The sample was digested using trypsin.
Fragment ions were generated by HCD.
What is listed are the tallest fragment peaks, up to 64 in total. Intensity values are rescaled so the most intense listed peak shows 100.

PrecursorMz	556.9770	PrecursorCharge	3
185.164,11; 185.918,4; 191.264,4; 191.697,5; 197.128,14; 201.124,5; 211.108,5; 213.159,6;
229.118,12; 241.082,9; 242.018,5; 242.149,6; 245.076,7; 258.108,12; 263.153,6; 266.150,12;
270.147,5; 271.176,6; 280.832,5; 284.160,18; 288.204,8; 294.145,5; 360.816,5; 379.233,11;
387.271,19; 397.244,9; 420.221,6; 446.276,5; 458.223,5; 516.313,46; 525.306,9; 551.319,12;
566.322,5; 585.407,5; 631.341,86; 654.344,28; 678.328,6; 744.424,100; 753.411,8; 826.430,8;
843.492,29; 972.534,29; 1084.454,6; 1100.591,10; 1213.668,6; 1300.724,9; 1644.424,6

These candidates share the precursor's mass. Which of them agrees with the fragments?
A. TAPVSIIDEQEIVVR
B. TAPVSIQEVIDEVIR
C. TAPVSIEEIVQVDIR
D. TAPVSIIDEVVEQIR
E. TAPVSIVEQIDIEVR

Option B.

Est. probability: 99%
Matched peaks: y2 288.20, y3 387.27, y4 516.31, y5 631.34, y6 744.42, y7 843.49, y8 972.53, y9 1100.59, y10 1213.67, b3 270.15, b8 826.43, y2-17 271.18, b6-18 551.32, a3 242.15, int. VI-28 185.16, int. PV 197.13, int. SI 201.12, int. EV-18 211.11, int. VI 213.16, int. EV 229.12, int. DE 245.08, int. QE 258.11, int. PVS-18 266.15, int. PVS 284.16, int. PVSI 397.24, int. SIQE 458.22, int. PVSIQ 525.31, int. PVSIQE 654.34